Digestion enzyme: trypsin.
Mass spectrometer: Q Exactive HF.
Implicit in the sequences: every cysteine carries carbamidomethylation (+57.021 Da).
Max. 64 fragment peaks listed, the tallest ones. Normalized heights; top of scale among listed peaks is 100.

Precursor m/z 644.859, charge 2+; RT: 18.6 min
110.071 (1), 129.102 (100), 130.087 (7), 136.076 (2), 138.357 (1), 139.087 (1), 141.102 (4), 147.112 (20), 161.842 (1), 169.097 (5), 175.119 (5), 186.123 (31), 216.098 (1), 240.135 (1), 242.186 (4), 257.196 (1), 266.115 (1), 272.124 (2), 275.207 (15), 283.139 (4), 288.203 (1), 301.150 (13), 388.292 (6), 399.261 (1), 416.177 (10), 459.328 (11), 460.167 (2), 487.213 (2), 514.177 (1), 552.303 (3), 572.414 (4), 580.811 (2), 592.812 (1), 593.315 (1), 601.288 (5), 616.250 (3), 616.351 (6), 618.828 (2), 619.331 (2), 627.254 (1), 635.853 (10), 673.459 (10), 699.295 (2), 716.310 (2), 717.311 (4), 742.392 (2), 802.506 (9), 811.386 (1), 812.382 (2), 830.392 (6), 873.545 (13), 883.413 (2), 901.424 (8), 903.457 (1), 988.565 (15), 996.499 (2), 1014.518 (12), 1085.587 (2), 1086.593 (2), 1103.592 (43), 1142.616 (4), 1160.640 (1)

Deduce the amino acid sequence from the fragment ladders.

Precursor m/z 644.859 at 2+ works out to 1287.703 Da neutral mass.

y series, reading in from the C-terminus, initial value water plus a proton (19.018):
y1 147.112: +128.094 = K
y2 275.207: +128.095 = K
y3 388.292: +113.085 = L/I
y4 459.328: +71.036 = A
y5 572.414: +113.086 = L/I
y6 673.459: +101.045 = T
y7 802.506: +129.047 = E
y8 873.545: +71.039 = A
y9 988.565: +115.020 = D
y10 1103.592: +115.027 = D
Subtract the last y ion from the whole peptide (MH+): 185.12 = a gap that could be G + K

b series, reading in from the N-terminus, initial value a proton (1.007):
b2 186.123: +185.116 = a gap that could be G + K
b3 301.150: +115.027 = D
b4 416.177: +115.027 = D
b5 487.213: +71.036 = A
b6 616.250: +129.037 = E
b8 830.392: +214.142 = a gap that could be L/I + T
b9 901.424: +71.032 = A
End of the b ladder to MH+ - H2O: 369.28 = unidentified residues

Sequence with mass gaps: [gap 185.116]DDAETLALKK. L stands for leucine or isoleucine, which have the same mass.

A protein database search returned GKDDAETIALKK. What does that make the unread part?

Gap 185.116 -> GK (185.116)
The peptide's calculated mass is 1287.703 Da.

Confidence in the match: near certain
Fragment matches:
ion	m/z
y1+	147.112
y2+	275.207
y3+	388.292
y4+	459.328
y5+	572.414
y6+	673.459
y7+	802.506
y8+	873.545
y9+	988.565
y10+	1103.592
y10++	552.303
y11++	616.351
b2+	186.123
b3+	301.150
b4+	416.177
b5+	487.213
b6+	616.250
b8+	830.392
b9+	901.424
y1-H2O+	129.102
y1-NH3+	130.087
y2-H2O+	257.196
y10-H2O+	1085.587
b2-NH3+	169.097
b3-H2O+	283.139
b7-H2O+	699.295
b8-H2O+	812.382
b9-H2O+	883.413
b10-H2O+	996.499
parent-H2O++	635.853
internal-LK	242.186
internal-TIAL	399.261
y10-H2O+ isotope	1086.593